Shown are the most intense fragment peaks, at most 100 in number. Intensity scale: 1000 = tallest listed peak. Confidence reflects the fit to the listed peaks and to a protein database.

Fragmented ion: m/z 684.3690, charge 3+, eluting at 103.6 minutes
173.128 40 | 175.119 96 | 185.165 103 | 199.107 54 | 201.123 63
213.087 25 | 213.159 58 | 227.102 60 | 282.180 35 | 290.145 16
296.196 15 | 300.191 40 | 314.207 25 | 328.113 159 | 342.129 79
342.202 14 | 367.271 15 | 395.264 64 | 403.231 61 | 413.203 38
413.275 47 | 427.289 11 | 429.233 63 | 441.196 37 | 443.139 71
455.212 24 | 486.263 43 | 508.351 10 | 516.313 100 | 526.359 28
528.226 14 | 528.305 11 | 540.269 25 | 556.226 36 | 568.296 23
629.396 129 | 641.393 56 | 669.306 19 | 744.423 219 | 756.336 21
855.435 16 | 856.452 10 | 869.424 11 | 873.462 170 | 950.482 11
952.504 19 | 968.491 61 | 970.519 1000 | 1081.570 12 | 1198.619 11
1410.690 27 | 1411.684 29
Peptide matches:
  VISLLDPDDIPEDLLIDR, probability 99%
Modified residues: none
Elemental formula: C91H151N21O32
Theoretical neutral mass: 2050.0834 Da
Bond coverage: 14 of 17
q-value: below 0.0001
Organism: Sordaria macrospora
Peak labels: 173.128 -> int IS-CO, 175.119 -> y1+, 185.165 -> a2+, 199.107 -> int PE-CO, 201.123 -> int IS, 213.087 -> int DP, 213.159 -> b2+, 227.102 -> int PE, 282.180 -> b3-H2O+, 290.145 -> y2+, 296.196 -> int ISL-H2O, 300.191 -> b3+, 314.207 -> int ISL, 328.113 -> int DPD, 342.129 -> int PED, 342.202 -> int LLD, 395.264 -> b4-H2O+, 403.231 -> y3+, 413.275 -> b4+, 427.289 -> int ISLL, 429.233 -> int SLLD, 441.196 -> int LDPD, 443.139 -> int DPDD, 455.212 -> int DIPE, 508.351 -> b5-H2O+, 516.313 -> y4+, 526.359 -> b5+, 568.296 -> int PEDLL, 629.396 -> y5+, 744.423 -> y6+, 873.462 -> y7+, 950.482 -> b9-H2O+, 952.504 -> y8-H2O+, 968.491 -> b9+, 970.519 -> y8+, 1081.570 -> b10+, 1198.619 -> y10+

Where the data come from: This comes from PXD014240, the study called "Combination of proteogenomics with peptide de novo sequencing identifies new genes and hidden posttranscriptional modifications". Organism of origin: Sordaria macrospora. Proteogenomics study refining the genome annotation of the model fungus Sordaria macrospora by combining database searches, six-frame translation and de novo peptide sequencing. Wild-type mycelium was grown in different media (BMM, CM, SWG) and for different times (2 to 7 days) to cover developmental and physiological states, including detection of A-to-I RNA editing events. The sample: strain: R19027 (wild type); genotype: wild type; genome: PRJNA391581; material: mycelium; time: 7 days; medium: BMM liquid medium; method: trypsin digestion, pH 8. Proteolytic enzyme: trypsin.